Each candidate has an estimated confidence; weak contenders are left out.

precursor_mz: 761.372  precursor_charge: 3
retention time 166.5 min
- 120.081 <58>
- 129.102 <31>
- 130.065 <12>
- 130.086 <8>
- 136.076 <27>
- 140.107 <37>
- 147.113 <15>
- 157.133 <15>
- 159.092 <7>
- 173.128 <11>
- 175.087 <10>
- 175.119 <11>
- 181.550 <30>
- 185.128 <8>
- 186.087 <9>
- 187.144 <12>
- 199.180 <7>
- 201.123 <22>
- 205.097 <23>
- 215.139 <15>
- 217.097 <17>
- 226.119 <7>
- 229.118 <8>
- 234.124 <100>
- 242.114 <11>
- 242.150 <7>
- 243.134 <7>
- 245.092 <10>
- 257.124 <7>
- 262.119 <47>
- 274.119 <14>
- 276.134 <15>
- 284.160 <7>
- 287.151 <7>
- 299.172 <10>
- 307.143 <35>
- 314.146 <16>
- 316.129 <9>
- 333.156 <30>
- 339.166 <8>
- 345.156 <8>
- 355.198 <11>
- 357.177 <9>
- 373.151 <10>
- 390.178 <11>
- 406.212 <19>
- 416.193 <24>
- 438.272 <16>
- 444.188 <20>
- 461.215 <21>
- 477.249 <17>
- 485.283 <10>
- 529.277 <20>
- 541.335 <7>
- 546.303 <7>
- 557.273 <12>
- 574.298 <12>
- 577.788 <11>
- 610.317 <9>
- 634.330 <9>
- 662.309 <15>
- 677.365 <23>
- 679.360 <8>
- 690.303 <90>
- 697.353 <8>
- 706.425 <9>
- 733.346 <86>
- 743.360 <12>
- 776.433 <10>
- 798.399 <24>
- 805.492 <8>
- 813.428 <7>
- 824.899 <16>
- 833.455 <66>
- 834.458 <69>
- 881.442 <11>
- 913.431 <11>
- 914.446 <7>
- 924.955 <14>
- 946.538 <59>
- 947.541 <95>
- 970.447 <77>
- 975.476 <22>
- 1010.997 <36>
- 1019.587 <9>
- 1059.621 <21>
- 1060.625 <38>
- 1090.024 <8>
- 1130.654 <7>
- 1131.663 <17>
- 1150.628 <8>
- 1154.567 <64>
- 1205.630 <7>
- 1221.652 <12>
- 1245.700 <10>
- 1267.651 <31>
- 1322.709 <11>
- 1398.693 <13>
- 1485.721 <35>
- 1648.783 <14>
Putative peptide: NFATSLYSMIK[Propionyl]GDTSGDYKK (90%)
Calculated mass: 2281.0936 Da | Matched intensity: 38% | Bonds covered: 16 of 19 | Observed mass: 2281.094 Da
Interpreted peaks: Imm-F at 120.081, y1-H2O at 129.102, y1-NH3 at 130.086, Imm-Y at 136.076, y1 at 147.113, a2 at 234.124, b2-NH3 at 245.092, b2 at 262.119, b3-NH3 at 316.129, b3 at 333.156, internal K[Propionyl]GD at 357.177, b4-H2O at 416.193, y3 at 438.272, y10^2 at 577.788, y5 at 610.317, y6 at 697.353, y13^2 at 743.360, y7 at 798.399, y14^2 at 824.899, y15^2 at 881.442, y8 at 913.431, y16^2 at 924.955, y9 at 970.447, y17^2 at 975.476, y18^2 at 1010.997, y10 at 1154.567, y11 at 1267.651, y12 at 1398.693, y13 at 1485.721, y14 at 1648.783

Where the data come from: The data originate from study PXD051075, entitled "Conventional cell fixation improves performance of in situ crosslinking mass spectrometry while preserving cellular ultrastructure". The study's record names Escherichia coli and Homo sapiens. Live, formaldehyde-fixed or fixed+permeabilized A549 cells labeled with 1 mM NHS ester for 30 min, Tris-quenched, formaldehyde reversed by boiling, SP3 cleanup, trypsin digest, C18 ZipTip; nanoLC C18 50 cm, Orbitrap Eclipse DDA stepped HCD. Sample details: strain: A549; material: cells; treatment: no fixation; dose: 1 mM labeling reagent; time: 30 min labeling; medium: Ham's F-12K with 10% FBS. Protease: trypsin. The measurements used Orbitrap Eclipse as the mass spectrometer and HCD for fragmentation.